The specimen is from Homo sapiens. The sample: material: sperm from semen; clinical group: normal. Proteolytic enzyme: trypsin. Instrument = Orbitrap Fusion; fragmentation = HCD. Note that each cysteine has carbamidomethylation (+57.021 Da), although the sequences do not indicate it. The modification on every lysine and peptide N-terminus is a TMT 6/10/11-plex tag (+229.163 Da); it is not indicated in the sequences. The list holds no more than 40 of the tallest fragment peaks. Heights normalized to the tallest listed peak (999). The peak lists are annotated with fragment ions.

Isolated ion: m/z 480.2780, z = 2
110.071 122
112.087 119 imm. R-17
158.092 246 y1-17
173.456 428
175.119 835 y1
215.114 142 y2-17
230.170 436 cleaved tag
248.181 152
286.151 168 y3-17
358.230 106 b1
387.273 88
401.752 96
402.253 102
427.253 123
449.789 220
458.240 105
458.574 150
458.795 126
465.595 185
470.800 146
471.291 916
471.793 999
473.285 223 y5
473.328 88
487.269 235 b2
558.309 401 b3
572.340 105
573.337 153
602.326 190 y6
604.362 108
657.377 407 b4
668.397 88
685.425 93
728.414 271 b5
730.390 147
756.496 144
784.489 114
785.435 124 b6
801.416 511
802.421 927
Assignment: QEAVAGR 99%
Calculated mass: 958.5399 Da
Error: +1.6 ppm
Backbone bonds with an ion: 6 of 6
Protein: TNF receptor-associated factor 2 (TRAF2, Q12933)
Taxon: Homo sapiens